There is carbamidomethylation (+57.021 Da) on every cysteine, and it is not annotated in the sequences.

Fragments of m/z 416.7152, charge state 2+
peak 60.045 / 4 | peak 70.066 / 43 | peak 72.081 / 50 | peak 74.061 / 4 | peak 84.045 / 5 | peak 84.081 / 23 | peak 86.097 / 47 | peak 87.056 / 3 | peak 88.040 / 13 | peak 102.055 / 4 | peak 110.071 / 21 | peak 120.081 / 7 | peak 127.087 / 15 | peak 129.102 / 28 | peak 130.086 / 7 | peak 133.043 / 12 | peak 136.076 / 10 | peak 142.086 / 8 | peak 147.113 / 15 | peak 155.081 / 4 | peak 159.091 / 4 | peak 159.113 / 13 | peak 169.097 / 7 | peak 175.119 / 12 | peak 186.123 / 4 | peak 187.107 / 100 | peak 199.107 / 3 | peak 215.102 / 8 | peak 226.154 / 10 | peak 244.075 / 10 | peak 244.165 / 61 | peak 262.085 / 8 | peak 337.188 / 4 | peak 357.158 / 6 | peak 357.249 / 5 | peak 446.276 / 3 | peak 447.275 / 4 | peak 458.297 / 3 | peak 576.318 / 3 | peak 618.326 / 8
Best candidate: DVCTLPK
Assignment confidence: 99%
Modifications: only the fixed ones | Formula: C35H61N9O12S | Calculated monoisotopic mass: 831.4160 Da | Precursor mass error: -0.2 ppm | Share of listed intensity explained: 76% | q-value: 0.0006 | Residues whose order the peaks leave open: D1-V2
Explained peaks:
147.113,y(1) +K
244.165,y(2) +P
357.249,y(3) +L
458.297,y(4) +T
618.326,y(5) +C
215.102,b(2) +DV
129.102,y(1)-H2O
130.086,y(1)-NH3
226.154,y(2)-H2O
88.040,a(1)
187.107,a(2)
244.075,int(CT-H2O)
262.085,int(CT)
70.066,immonium P
72.081,immonium V
74.061,immonium T
84.081,immonium K-NH3
86.097,immonium L/I
133.043,immonium C(cam)

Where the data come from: The sample comes from Ovis aries. Recorded for this sample: strain: hair sheep. Proteolysis: trypsin. The instrument used was Q Exactive Plus.